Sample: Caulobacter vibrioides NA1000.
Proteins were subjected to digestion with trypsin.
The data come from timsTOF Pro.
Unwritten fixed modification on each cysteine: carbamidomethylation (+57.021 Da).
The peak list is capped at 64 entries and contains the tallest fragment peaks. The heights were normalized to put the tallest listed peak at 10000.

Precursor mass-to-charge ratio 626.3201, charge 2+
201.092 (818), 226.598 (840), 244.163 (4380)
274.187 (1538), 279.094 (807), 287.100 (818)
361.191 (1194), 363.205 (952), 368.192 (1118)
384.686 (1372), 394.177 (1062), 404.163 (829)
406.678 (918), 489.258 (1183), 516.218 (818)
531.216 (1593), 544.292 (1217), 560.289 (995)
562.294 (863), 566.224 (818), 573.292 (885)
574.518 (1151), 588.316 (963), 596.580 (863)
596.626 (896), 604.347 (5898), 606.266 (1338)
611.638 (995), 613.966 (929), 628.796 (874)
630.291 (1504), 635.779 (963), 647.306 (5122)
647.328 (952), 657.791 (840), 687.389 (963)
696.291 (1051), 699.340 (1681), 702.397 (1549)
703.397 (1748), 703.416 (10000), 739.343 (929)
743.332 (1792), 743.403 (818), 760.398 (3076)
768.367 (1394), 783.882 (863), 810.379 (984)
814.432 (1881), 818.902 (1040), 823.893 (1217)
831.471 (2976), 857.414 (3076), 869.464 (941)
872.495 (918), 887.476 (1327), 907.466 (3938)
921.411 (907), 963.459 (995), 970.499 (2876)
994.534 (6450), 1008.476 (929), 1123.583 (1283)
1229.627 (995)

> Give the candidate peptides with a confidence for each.
GAEYQVNFVPK
Posterior probability: 99%
Runners-up: -

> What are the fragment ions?
y2+ (244.163), y5+ (604.347), y6+ (703.416), y7+ (831.471), y8+ (994.534), y9+ (1123.583), y9++ (562.294), b9+ (1008.476), y7-NH3+ (814.432), y8-NH3++ (489.258), b5-H2O+ (531.216), b6-H2O+ (630.291)

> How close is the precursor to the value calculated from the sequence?
Compared with the calculated m/z (626.3220), the error amounts to -3.1 ppm.

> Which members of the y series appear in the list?
y2, y5, y6, y7, y8 and y9.

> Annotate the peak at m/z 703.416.
m/z 703.416 is y6+: the last 6 residues (VNFVPK), charge 1+.

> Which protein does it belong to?
Nitrogen regulatory protein P-II (glnK, A0A0H3C7U8), residues 48 to 58.